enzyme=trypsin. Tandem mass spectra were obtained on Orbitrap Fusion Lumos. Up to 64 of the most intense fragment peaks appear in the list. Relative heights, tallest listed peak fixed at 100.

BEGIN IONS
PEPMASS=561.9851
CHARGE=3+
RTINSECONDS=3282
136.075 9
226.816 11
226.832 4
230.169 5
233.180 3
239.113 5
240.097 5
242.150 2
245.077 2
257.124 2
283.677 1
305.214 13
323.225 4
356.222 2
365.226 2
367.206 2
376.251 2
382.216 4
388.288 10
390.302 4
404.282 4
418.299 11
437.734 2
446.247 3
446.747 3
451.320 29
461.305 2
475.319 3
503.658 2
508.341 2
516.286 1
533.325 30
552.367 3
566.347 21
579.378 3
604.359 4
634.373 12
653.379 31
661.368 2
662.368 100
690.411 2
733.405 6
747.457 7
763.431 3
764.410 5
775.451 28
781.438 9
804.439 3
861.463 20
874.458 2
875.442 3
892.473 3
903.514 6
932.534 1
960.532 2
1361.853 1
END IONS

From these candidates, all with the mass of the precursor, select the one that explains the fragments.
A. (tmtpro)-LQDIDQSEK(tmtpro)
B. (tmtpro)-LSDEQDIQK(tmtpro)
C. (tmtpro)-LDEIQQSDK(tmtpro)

(C)
Compare the matched b and y ions: 2 for A, 3 for B and 10 for C.

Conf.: 99%
Fragment matches: 662.37 [b3+] | 653.38 [y3+] | 533.33 [b2+] | 451.32 [y1+] | 775.45 [b4+] | 566.35 [y2+] | 305.21 [intact tag] | 634.37 [a3+] | 418.30 [b1+] | 781.44 [y4+] | 747.46 [a4+] | 903.51 [b5+] | 764.41 [y4-NH3+] | 382.22 [y4-H2O++] | 390.30 [a1+] | 892.47 [y5-NH3+] | 446.75 [y5-H2O++ 13C] | 763.43 [y4-H2O+] | 446.25 [y5-H2O++] | 257.12 [QQ internal] | 242.15 [IQ internal] | 245.08 [DE internal] | 283.68 [y2++]